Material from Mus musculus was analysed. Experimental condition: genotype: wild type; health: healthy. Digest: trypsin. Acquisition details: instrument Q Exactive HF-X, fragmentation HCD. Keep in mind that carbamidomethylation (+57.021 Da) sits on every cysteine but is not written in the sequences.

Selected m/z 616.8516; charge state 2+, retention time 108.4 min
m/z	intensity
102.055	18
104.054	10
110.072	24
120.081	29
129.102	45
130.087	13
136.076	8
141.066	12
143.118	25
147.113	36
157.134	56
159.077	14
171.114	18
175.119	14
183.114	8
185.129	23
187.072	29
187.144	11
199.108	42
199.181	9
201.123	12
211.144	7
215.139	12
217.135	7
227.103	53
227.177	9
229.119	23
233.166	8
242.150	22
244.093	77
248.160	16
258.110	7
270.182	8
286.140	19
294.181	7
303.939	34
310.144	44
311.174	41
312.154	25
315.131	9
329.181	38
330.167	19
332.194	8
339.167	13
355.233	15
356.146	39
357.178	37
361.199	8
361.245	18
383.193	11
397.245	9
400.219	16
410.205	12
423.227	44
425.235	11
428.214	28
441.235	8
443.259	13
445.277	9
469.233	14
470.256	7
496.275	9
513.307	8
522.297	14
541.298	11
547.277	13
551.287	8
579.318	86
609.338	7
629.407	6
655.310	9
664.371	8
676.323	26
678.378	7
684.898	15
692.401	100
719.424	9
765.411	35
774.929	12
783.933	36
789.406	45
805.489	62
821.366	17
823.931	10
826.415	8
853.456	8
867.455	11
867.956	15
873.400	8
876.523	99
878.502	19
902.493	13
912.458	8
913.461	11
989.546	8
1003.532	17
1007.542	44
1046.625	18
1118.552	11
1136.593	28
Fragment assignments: 147.11 (y1 +K) | 310.14 (y2 +M[Dioxidation]) | 423.23 (y3 +L) | 522.30 (y4 +V) | 579.32 (y5 +G) | 692.40 (y6 +L) | 805.49 (y7 +I) | 876.52 (y8 +A) | 1046.63 (y10 +GL) | 187.07 (b2 +AD) | 244.09 (b3 +G) | 357.18 (b4 +L) | 428.21 (b5 +A) | 541.30 (b6 +I) | 129.10 (y1-H2O) | 130.09 (y1-NH3) | 339.17 (b4-H2O) | 410.21 (b5-H2O) | 159.08 (a2) | 329.18 (a4) | 400.22 (a5) | 513.31 (a6) | 242.15 (GLA internal) | 270.18 (LGV internal) | 286.14 (DGL internal) | 355.23 (GLAI internal) | 104.05 (Imm-M)
Best hit: ADGLAILGVLM[Dioxidation]K
P(correct): 90%
Elemental formula: C54H97N13O17S
Theoretical neutral mass: 1231.6846 Da
Mass error: +3.3 ppm
Explained intensity: 43%
Cleavages seen: 10 of 11
Observed mass: 1231.689 Da